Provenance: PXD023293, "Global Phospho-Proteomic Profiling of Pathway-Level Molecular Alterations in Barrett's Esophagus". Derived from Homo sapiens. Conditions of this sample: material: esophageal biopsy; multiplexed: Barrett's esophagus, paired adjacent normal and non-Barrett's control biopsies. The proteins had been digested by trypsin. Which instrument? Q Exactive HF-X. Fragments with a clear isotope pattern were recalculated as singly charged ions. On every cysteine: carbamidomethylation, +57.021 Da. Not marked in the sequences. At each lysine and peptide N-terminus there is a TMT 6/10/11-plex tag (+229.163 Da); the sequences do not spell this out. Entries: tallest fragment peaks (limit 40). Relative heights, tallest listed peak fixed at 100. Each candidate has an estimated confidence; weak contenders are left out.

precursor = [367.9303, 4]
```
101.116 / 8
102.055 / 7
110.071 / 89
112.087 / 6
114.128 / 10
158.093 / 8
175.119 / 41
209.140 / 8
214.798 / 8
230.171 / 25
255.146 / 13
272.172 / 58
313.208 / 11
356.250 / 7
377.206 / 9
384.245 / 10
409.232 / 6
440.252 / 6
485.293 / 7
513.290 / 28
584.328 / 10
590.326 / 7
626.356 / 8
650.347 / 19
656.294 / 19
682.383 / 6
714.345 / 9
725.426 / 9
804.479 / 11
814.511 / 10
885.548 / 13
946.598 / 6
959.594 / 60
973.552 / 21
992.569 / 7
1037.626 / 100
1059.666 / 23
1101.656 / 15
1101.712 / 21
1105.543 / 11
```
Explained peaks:
175.119  y1
272.172  y2
409.232  y3
656.294  y5
377.206  b1
714.345  b4
158.093  y1-NH3
255.146  y2-NH3
384.245  b2-CH4SO
513.290  b3-CH4SO
650.347  b4-CH4SO
102.055  immonium E
110.071  immonium H
112.087  immonium R-NH3
230.171  whole tag
Best candidate: M[Oxidation]AEHVSCHPR (high, 99%)
Elemental formula: C57[13C]4H98N19[15N]O18S2 | Precursor mass error: +0.5 ppm | Bonds covered: 6 of 9 | Protein: Lysophosphatidic acid receptor 2 (LPAR2, Q9HBW0) | Location: 219-228 | Measured neutral mass: 1467.692 Da | Order not shown by the fragments: A2-H4, S6-C7